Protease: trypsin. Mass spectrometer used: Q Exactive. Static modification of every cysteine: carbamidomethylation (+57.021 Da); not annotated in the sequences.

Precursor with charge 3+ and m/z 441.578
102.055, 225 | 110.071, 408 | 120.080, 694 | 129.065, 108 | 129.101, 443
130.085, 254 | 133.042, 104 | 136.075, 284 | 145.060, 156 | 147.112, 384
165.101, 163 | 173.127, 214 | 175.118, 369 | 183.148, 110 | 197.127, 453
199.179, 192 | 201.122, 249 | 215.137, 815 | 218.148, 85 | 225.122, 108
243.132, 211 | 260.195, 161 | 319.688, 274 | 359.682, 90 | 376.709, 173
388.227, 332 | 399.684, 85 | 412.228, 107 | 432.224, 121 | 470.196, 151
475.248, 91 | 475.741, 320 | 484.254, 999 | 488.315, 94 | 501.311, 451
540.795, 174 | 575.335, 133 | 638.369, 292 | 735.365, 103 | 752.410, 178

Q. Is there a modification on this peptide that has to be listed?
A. None.

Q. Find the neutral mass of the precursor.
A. The expression (m/z − 1.00728) × 3 evaluates to 1321.712 Da.

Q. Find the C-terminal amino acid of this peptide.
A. The residue is arginine (R).

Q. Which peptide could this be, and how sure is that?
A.
1. ELLSGANHINVR: 99%

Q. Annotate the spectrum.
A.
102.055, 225 a1 | 110.071, 408 H immonium | 120.080, 694 ? | 129.065, 108 GA internal | 129.101, 443 ?
130.085, 254 ? | 133.042, 104 ? | 136.075, 284 ? | 145.060, 156 SG internal | 147.112, 384 ?
165.101, 163 ? | 173.127, 214 LS-28 internal | 175.118, 369 y1 | 183.148, 110 ? | 197.127, 453 ?
199.179, 192 ? | 201.122, 249 LS internal | 215.137, 815 a2 | 218.148, 85 ? | 225.122, 108 b2-18
243.132, 211 b2 | 260.195, 161 ? | 319.688, 274 y5^2+ | 359.682, 90 ? | 376.709, 173 y6^2+
388.227, 332 y3 | 399.684, 85 ? | 412.228, 107 y7^2+ | 432.224, 121 y8-17^2+ | 470.196, 151 ?
475.248, 91 y9-18^2+ | 475.741, 320 y9-17^2+ | 484.254, 999 y9^2+ | 488.315, 94 ? | 501.311, 451 y4
540.795, 174 y10^2+ | 575.335, 133 ? | 638.369, 292 y5 | 735.365, 103 ? | 752.410, 178 y6